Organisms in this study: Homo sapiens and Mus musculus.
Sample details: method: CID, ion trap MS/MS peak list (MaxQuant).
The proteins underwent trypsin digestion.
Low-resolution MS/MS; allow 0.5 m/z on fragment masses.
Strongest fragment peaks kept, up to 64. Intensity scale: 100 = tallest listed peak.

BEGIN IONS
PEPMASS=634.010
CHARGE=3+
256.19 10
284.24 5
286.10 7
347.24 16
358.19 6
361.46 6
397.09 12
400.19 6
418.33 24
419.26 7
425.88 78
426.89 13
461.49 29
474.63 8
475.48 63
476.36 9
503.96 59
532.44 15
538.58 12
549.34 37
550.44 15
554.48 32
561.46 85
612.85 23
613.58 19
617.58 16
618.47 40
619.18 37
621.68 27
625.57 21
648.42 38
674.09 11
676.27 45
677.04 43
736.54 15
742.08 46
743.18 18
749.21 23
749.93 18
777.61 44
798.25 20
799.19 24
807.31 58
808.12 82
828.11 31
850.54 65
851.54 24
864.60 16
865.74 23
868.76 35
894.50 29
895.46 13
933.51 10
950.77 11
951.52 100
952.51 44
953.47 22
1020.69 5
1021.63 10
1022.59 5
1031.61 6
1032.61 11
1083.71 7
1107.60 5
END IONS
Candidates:
* (cam)-LNRLPAAGVGDMVMATVK (80%)
What each peak is: 347.24 y3, 400.19 y4-H2O, 418.33 y4, 419.26 y4 isotope, 425.88 b8^2+, 475.48 b9^2+, 503.96 b10^2+, 549.34 y5, 550.44 y5 isotope, 554.48 y11^2+ or b4, 561.46 b11^2+, 625.57 y13^2+, 648.42 y6, 674.09 y14^2+, 676.27 b13^2+, 742.08 b14^2+, 777.61 b15^2+, 828.11 b16^2+, 850.54 b8, 851.54 b8 isotope, 865.74 y17^2+, 894.50 y8, 895.46 y8 isotope, 933.51 y9-H2O, 951.52 y9, 952.51 y9 isotope, 1032.61 y10-H2O, 1107.60 y11